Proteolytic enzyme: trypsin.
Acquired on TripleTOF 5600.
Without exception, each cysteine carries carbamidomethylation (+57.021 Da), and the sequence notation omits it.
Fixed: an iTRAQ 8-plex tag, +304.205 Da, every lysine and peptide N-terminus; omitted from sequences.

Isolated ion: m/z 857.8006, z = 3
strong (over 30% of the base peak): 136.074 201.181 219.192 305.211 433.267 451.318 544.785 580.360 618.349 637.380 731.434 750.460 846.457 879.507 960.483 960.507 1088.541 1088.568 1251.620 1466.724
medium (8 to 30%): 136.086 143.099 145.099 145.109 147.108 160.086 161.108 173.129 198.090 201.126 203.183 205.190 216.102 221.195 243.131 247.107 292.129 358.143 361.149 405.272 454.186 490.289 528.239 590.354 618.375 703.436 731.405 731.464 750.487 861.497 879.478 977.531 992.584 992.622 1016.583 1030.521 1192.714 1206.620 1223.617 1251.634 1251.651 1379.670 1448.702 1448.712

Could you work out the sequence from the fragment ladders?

The precursor has m/z 857.8006 and charge 3+, which gives a neutral mass of 2570.380 Da.

In the y series, reading runs from the C-terminus and begins at water plus a proton (19.018):
y1 451.318: +432.300 = K(+304.21)
y2 580.360: +129.042 = E
y3 637.380: +57.020 = G
y4 750.460: +113.080 = L/I
y5 879.507: +129.047 = E
y6 992.584: +113.077 = L/I
y8 1192.714: +200.130 = a gap that may be L/I + S, or T + V (this step gives no order)
How far from the last y ion to MH+? 1378.67 = residues left unassigned

b series, read from the N-terminus, starting from a proton (1.007):
b1 433.267: +432.260 = Q with the terminal +304.21
b2 490.289: +57.022 = G
b3 618.349: +128.060 = Q
b4 731.434: +113.085 = L/I
b5 846.457: +115.023 = D
b6 960.507: +114.050 = N
b7 1088.568: +128.061 = Q
b8 1251.634: +163.066 = Y
b10 1466.724: +215.090 = a gap that may be N + T, or Q + S (this step gives no order)

The complement of y 1192.714 lies 128.05 from b 1251.634: Q
The complement of y 1192.714 lies 87.04 from b 1466.724: S
The complement of y 992.584 lies 113.09 from b 1466.724: L/I

The peptide matched here is QGQIDNQYQSLLELGEK; its mass is calculated as 2570.380 Da. The masses do not tell L from I, so that choice is not read from the ladders.

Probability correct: 0.99
Matched peaks: 136.07 imm Y, 292.13 QY internal, 305.21 cleaved tag, 405.27 a1, 433.27 b1, 451.32 y1, 490.29 b2, 580.36 y2, 590.35 a3, 618.35 b3, 637.38 y3, 703.44 a4, 731.43 b4, 750.46 y4, 846.46 b5, 861.50 y5-H2O, 879.51 y5, 960.51 b6, 977.53 y14 2+, 992.58 y6, 1088.57 b7, 1192.71 y8, 1251.63 b8, 1379.67 b9, 1448.71 b10-H2O, 1466.72 b10